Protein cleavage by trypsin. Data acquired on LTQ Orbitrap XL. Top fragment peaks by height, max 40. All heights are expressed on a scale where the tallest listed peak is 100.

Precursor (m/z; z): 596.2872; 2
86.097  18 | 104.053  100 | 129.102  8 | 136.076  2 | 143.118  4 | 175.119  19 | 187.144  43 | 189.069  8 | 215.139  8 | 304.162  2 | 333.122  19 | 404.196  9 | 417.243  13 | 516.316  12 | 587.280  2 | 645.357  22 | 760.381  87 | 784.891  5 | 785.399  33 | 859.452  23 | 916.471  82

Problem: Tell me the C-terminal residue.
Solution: It is arginine (R).

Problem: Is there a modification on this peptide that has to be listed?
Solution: No modification to report.

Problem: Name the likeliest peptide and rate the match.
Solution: SGMGVDEVLER
Assignment confidence: 99%

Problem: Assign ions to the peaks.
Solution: 175.119 -> y1, 304.162 -> y2, 417.243 -> y3, 516.316 -> y4, 645.357 -> y5, 760.381 -> y6, 859.452 -> y7, 916.471 -> y8, 333.122 -> b4, 587.280 -> precursor-H2O²⁺, 189.069 -> internal-GM, 86.097 -> imm L/I, 104.053 -> imm M

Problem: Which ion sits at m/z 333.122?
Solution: The annotation at m/z 333.122 is b4, which stands for the first 4 residues (SGMG), charge 1+.

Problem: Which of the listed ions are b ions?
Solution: b4.